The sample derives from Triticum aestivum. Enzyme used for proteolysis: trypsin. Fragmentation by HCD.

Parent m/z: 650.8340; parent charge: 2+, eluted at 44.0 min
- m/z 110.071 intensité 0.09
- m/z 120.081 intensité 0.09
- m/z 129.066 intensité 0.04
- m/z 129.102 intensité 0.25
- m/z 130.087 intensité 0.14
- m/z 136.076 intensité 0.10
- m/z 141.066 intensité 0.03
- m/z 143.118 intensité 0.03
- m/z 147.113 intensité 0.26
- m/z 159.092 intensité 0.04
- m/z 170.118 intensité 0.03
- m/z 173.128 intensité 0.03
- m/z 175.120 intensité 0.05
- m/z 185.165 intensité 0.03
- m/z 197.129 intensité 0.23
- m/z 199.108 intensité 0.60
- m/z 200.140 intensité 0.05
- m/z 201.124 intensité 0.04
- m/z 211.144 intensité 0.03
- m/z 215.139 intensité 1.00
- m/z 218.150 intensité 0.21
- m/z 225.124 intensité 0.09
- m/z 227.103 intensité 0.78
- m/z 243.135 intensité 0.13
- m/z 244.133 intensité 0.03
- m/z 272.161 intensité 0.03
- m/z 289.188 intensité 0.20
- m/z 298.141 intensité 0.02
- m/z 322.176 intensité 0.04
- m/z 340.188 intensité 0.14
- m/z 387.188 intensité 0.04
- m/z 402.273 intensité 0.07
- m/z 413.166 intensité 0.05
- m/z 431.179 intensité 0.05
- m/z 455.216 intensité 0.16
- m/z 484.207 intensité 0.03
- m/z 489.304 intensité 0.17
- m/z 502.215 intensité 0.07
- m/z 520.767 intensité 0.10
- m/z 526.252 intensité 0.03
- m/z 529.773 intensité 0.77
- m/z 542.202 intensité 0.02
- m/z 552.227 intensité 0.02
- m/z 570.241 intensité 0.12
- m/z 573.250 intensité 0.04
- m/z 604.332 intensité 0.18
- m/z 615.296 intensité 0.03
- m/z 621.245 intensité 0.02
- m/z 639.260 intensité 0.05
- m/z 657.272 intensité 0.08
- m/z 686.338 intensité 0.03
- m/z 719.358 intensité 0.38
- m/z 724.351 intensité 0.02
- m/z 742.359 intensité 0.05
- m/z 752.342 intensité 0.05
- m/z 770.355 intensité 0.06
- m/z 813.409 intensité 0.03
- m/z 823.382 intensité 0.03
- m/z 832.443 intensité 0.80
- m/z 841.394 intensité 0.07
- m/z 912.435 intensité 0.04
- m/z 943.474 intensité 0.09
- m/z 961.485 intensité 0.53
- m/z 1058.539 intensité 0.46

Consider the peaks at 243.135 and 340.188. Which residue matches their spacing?
Here the gap is 97.053, a match for proline (P) with its residue mass of 97.053.

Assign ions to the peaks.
{"147.113": "y1 +K", "218.150": "y2 +A", "289.188": "y3 +A", "402.273": "y4 +L", "489.304": "y5 +S", "604.332": "y6 +D", "719.358": "y7 +D", "832.443": "y8 +L", "961.485": "y9 +E", "1058.539": "y10 +P", "529.773": "y10 2+", "243.135": "b2 +EL", "340.188": "b3 +P", "129.102": "y1-H2O", "130.087": "y1-NH3", "200.140": "y2-H2O", "201.124": "y2-NH3", "272.161": "y3-NH3", "943.474": "y9-H2O", "520.767": "y10-H2O 2+", "225.124": "b2-H2O", "322.176": "b3-H2O", "215.139": "a2", "199.108": "internal-PE-CO", "211.144": "internal-LP", "227.103": "internal-PE", "387.188": "internal-DSLA", "431.179": "internal-LDDS", "455.216": "internal-PELD", "570.241": "internal-PELDD", "657.272": "internal-PELDDS"}

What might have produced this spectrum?
ELPELDDSLAAK (99%)

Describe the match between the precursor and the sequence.
The mass error is -1.8 ppm, as the calculated m/z is 650.8352.